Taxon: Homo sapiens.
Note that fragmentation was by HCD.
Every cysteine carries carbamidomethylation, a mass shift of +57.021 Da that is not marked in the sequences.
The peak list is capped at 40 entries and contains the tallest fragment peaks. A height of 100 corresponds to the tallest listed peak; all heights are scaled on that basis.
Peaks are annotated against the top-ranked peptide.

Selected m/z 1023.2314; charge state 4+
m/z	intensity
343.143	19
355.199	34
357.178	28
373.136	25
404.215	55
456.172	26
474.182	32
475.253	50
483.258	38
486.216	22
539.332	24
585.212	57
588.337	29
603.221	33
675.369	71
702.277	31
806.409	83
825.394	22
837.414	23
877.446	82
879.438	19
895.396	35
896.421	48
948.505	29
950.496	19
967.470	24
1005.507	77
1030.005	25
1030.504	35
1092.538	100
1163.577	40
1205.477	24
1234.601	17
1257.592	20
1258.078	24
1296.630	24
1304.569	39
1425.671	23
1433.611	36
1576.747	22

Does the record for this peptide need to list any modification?
Yes. Reportable: acetylation on the N-terminus.

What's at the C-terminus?
K (lysine).

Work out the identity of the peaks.
404.215 = y4, 475.253 = y5, 588.337 = y6, 675.369 = y7, 806.409 = y8, 877.446 = y9, 1005.507 = y11, 1092.538 = y12, 1163.577 = y13, 1234.601 = y14, 1576.747 = y17, 1030.005 = y21²⁺, 373.136 = b3, 474.182 = b4, 603.221 = b5, 1304.569 = b11, 1433.611 = b12, 895.396 = b15²⁺, 1257.592 = b21²⁺, 456.172 = b4-H2O, 585.212 = b5-H2O, 343.143 = internal-PMN, 355.199 = internal-PEK, 357.178 = internal-ELN, 483.258 = internal-PEKQ, 1030.504 = y21²⁺+i

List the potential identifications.
(+42.01)-SQDTEVDMKEVELNELEPEKQPMNAASGAAMSLAGAEK (99%)

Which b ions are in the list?
b3, b4, b5, b11, b12, b15 and b21.

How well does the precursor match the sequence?
The error is +2.5 ppm relative to the theoretical m/z of 1023.2289.

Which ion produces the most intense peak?
At m/z 1092.538: y12, corresponding to the last 12 residues (SGAAMSLAGAEK), charge 1+.

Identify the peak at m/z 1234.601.
Assignment for m/z 1234.601: y14, i.e. the last 14 residues (AASGAAMSLAGAEK), charge 1+.